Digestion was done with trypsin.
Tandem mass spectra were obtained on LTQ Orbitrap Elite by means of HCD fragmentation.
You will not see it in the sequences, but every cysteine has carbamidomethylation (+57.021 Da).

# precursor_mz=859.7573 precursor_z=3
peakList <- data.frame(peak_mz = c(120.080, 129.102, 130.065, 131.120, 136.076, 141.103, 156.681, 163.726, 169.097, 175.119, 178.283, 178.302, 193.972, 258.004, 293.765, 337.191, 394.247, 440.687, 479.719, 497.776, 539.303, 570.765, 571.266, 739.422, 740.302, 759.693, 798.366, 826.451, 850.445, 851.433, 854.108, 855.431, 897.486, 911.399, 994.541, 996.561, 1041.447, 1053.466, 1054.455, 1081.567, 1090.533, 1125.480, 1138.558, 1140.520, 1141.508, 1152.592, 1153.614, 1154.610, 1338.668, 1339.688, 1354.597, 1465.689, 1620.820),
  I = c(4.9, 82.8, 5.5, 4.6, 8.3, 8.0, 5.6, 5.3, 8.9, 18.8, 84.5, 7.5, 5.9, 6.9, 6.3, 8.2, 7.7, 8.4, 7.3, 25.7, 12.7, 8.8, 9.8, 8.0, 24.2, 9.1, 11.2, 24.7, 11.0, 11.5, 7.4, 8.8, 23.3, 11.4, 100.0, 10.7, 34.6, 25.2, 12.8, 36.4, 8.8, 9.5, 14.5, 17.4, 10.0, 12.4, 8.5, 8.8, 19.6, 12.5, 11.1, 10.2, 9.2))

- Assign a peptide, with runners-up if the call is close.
  (ac)-MKPPAACAGDVVDAASPASTVNHLR, high

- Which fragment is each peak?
  m/z 141.103: int(PA-CO)
m/z 169.097: int(PA)
m/z 175.119: y1
m/z 394.247: int(KPPA)
m/z 497.776: y9 2+
m/z 539.303: y4
m/z 570.765: b11 2+
m/z 571.266: b11 2+ 13C
m/z 739.422: y6
m/z 798.366: b7
m/z 826.451: y7
m/z 897.486: y8
m/z 911.399: b19-NH3 2+
m/z 994.541: y9
m/z 1041.447: b10
m/z 1081.567: y10
m/z 1138.558: y23 2+
m/z 1140.520: b11
m/z 1152.592: y11
m/z 1338.668: y13
m/z 1354.597: b13

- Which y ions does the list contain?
  y1, y4, y6, y7, y8, y9, y10, y11, y13 and y23.

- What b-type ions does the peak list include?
  b7, b10, b11 and b13.

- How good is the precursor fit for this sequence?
  Calculation gives m/z 859.7565, hence an error of +1.0 ppm.

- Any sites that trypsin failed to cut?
  None.